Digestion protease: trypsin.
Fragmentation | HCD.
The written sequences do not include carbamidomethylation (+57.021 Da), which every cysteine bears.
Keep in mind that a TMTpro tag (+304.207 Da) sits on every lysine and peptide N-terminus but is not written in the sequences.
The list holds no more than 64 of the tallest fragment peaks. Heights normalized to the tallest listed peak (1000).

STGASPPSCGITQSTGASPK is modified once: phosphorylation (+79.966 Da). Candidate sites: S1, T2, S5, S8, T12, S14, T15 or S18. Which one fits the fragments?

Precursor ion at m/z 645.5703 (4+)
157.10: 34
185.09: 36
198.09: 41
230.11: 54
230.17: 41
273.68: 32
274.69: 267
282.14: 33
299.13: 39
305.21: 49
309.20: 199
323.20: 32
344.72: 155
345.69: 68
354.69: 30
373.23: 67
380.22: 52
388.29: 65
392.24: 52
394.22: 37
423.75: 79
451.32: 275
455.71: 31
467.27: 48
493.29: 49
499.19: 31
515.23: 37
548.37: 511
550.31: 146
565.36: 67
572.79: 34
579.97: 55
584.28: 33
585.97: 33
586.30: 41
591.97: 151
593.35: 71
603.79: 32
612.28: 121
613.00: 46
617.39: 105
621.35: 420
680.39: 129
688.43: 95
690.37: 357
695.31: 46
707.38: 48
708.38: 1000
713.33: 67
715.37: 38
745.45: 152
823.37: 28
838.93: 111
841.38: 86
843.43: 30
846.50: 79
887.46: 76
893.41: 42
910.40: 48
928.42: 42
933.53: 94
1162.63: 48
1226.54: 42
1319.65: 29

On the basis of y3 at 715.37 and y5 at 843.43, the site that fits is S18, not T15. S18, not S14, is consistent with y3 at 715.37 and y5 at 843.43. Compatible with y3 at 715.37 and y5 at 843.43: S18. Not compatible: T12. The peptide is STGASPPSCGITQSTGAS[Phospho]PK, with the modification on S18.

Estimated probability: 99%
Identified fragments: int. SP-CO 157.10, int. SP 185.09, int. TQ 230.11, y2(2+) 274.69, int. SPP 282.14, intact tag 305.21, y3-H3PO4(2+) 309.20, y4-H3PO4(2+) 344.72, y5-H3PO4(2+) 373.23, b1 392.24, y6-H3PO4(2+) 423.75, y1 451.32, y7-H3PO4(2+) 467.27, b2 493.29, int. PPSCG 499.19, int. PSCGI 515.23, y2 548.37, b3 550.31, a4 593.35, int. PPSCGI 612.28, y3-H3PO4 617.39, b4 621.35, a5 680.39, y4-H3PO4 688.43, b5-H2O 690.37, b5 708.38, y3 715.37, y5-H3PO4 745.45, y14-H3PO4(2+) 838.93, y5 843.43, y6-H3PO4 846.50, y15-H3PO4(2+) 887.46, y7-H3PO4 933.53, y9-H3PO4 1162.63, b11 1319.65